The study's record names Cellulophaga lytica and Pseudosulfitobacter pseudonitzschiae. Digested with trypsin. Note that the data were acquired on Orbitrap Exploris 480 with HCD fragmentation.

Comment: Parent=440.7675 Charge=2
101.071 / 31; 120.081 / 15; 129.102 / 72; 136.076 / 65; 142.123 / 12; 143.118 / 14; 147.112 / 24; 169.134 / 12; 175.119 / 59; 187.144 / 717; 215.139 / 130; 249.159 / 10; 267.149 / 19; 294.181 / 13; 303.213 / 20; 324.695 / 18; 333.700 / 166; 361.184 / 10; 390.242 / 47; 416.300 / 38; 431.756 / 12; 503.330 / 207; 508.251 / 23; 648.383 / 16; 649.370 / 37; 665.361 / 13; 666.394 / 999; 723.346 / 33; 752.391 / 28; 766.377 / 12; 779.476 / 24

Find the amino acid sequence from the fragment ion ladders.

Given a precursor m/z of 440.7675 and a charge of 2+, the neutral mass equals 879.520 Da.

y series | from C-terminus | start H2O + H+ (19.018):
y1 175.119: +156.101 = R
y2 303.213: +128.094 = K
y3 416.300: +113.087 = L/I
y4 503.330: +87.030 = S
y5 666.394: +163.064 = Y
y6 779.476: +113.082 = L/I
Last y ion to whole peptide (MH+): 101.05 = T

TIYSIKR is the matched peptide, and its calculated mass is 879.518 Da. Telling L from I takes more than these masses.

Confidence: firm, 99%
Ion assignments:
| m/z | ion |
|---|---|
| 175.119 | y1 +R |
| 303.213 | y2 +K |
| 416.300 | y3 +I |
| 503.330 | y4 +S |
| 666.394 | y5 +Y |
| 333.700 | y5(2+) |
| 779.476 | y6 +I |
| 390.242 | y6(2+) |
| 215.139 | b2 +TI |
| 648.383 | y5-H2O |
| 649.370 | y5-NH3 |
| 324.695 | y5-H2O(2+) |
| 187.144 | a2 |
| 431.756 | precursor-H2O(2+) |
| 136.076 | immonium Y |